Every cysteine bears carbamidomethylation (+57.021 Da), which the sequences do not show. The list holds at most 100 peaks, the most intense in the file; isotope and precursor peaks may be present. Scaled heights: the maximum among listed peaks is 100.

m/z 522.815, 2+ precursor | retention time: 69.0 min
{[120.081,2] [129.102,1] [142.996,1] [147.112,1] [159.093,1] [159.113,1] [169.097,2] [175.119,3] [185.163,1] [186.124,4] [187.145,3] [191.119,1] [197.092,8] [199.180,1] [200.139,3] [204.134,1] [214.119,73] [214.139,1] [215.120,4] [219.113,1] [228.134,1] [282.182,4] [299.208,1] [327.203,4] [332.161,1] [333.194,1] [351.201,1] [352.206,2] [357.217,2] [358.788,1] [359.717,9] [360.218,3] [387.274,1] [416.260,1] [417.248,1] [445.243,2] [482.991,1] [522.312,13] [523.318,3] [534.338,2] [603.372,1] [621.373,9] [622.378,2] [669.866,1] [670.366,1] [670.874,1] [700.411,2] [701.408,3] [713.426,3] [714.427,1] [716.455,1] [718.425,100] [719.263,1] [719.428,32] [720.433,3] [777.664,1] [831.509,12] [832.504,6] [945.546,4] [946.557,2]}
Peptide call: VNIPSFIVR 99%
Mods: none; Bonds covered: 7 of 8; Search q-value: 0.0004; Species: Mus musculus; Observed mass: 1043.615 Da; Termini: one end was not made by the enzyme
Annotated peaks:
175.119	y1
387.274	y3
534.338	y4
621.373	y5
718.425	y6
359.717	y6²⁺
831.509	y7
416.260	y7²⁺
945.546	y8
214.119	b2
327.203	b3
700.411	y6-H2O
351.201	y6-NH3²⁺
197.092	b2-NH3
186.124	a2
299.208	a3
200.139	NI-CO internal
228.134	NI internal
332.161	PSF internal
445.243	IPSF internal
120.081	F immonium
215.120	b2 iso1
360.218	y6²⁺ iso1
622.378	y5 iso1
719.428	y6 iso1
720.433	y6 iso2
946.557	y8 iso1

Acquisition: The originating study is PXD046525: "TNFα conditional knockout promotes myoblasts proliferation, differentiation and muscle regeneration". The sample under study is from Mus musculus. The sample: material: primary myoblasts; genotype: floxed control (Tnf flox); time: 2 days differentiation; extract: cytoplasmic protein fraction. For digestion, trypsin was used. Instrument: Orbitrap Exploris 480 (fragmentation by HCD).